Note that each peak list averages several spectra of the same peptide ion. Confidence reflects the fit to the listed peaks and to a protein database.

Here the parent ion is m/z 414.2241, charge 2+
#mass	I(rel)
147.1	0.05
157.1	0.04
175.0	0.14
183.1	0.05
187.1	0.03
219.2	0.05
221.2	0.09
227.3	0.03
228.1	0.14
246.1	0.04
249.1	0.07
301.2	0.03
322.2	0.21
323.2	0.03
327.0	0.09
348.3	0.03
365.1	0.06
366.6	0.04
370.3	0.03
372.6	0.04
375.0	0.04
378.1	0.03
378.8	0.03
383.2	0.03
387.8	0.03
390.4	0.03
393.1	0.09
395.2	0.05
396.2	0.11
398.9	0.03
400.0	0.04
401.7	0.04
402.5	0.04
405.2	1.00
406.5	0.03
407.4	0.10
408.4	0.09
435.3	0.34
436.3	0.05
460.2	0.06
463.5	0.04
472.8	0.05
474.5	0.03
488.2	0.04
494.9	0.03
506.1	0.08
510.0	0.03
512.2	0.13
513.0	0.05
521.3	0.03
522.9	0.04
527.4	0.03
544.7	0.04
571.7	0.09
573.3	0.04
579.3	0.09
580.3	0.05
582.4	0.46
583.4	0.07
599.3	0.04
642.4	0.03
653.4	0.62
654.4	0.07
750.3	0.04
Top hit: SSAFLFR (confident)
PTMs: none
Calculated mass: 826.4337 Da
Intensity explained: 59%
From protein: 3',5'-cyclic-nucleotide phosphodiesterase (cgs2, P36599)
Taxon: Schizosaccharomyces pombe
Interpreted peaks:
- a2, 147.1
- b2 or y1, 175.0
- b3-H2O, 228.1
- b3, 246.1
- y2, 322.2
- b4, 393.1
- p-H2O^2, 405.2
- y3, 435.3
- y3 iso1, 436.3
- b5-H2O, 488.2
- b5, 506.1
- y4, 582.4
- y4 iso1, 583.4
- y5, 653.4
- y5 iso1, 654.4

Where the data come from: The sample material stems from Schizosaccharomyces pombe. Fragmentation | CID. Fragment m/z values are accurate only to about 0.5.